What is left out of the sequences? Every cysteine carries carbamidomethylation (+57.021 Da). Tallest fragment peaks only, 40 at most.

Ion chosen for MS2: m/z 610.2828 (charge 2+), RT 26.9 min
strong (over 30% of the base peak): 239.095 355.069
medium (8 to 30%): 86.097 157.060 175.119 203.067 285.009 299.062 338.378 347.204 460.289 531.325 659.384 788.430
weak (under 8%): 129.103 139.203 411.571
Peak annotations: 175.119 [y1], 347.204 [y3], 460.289 [y4], 531.325 [y5], 659.384 [y6], 788.430 [y7], 203.067 [b2], 86.097 [imm(L/I)]
Shortlist:
  SDDNEQALTAR	high
Mods: none | Monoisotopic mass: 1218.5477 Da | Bond coverage: 7 of 10 | From protein: Adenylate kinase (DPMN_022635, A0A9D4NPM8) | Residues: 172-182 | Protein's organism: Dreissena polymorpha | Precursor neutral mass: 1218.551 Da | Residues the ladder does not order: S1-D2, D3-N4, T9-A10

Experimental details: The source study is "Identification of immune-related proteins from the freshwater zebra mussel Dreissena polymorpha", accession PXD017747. The sample is from Dreissena polymorpha. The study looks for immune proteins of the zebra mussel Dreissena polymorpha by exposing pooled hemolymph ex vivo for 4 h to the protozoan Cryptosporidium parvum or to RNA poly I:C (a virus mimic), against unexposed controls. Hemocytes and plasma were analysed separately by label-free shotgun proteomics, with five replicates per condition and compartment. The peptides come from proteins digested with trypsin. Data were collected on Q Exactive HF.